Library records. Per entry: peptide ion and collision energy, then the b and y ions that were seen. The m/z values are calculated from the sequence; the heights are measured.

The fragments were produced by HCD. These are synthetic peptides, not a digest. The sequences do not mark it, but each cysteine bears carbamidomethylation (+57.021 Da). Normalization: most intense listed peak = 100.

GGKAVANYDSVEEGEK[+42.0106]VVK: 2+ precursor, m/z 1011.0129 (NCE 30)
147.113 15 "y1"
243.145 29 "b3"
246.181 24 "y2"
314.182 100 "b4"
345.250 14 "y3"
413.251 72 "b5"
482.230 5 "b10++"
484.288 43 "b6"
515.355 27 "y4"
598.331 12 "b7"
701.419 25 "y6"
761.394 15 "b8"
830.462 22 "y7"
876.421 12 "b9"
959.504 29 "y8"
963.453 5 "b10"
1058.573 11 "y9"
1062.521 4 "b11"
1145.605 37 "y10"
1191.564 5 "b12"
1260.632 41 "y11"
1320.607 4 "b13"
1423.695 33 "y12"
1506.671 4 "b15"
1537.738 29 "y13"
1608.775 46 "y14"
1707.844 13 "y15"
1778.881 4 "y16"

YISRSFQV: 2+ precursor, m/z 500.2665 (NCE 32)
118.086 8 "y1"
246.145 3 "y2"
277.155 7 "b2"
520.288 3 "b4"
607.320 9 "b5"
636.346 3 "y5"
723.378 100 "y6"
754.388 22 "b6"
836.462 19 "y7"
882.447 15 "b7"

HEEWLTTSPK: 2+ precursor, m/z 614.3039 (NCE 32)
147.113 17 "y1"
244.166 100 "y2"
267.109 86 "b2"
331.198 32 "y3"
396.151 21 "b3"
398.685 4 "b6++"
432.245 14 "y4"
533.293 25 "y5"
582.231 18 "b4"
646.377 17 "y6"
695.315 26 "b5"
796.362 9 "b6"
832.456 29 "y7"
897.410 5 "b7"
961.499 81 "y8"
984.442 12 "b8"
1090.542 74 "y9"

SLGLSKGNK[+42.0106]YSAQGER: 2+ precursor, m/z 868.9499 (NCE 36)
175.119 15 "y1"
201.123 40 "b2"
258.145 66 "b3"
361.183 9 "y3"
489.242 12 "y4"
560.279 7 "y5"
640.323 22 "y11++"
647.311 27 "y6"
683.839 4 "y12++"
768.892 13 "y14++"
810.374 34 "y7"
980.480 19 "y8"
1094.522 20 "y9"
1151.544 100 "y10"
1279.639 26 "y11"
1366.671 38 "y12"
1536.776 5 "y14"

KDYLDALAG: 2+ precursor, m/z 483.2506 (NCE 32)
147.076 54 "y2"
244.129 11 "b2"
260.160 2 "y3"
318.155 2 "b5++"
407.193 5 "b3"
520.277 11 "b4"
635.304 25 "b5"
706.341 100 "b6"
819.425 49 "b7"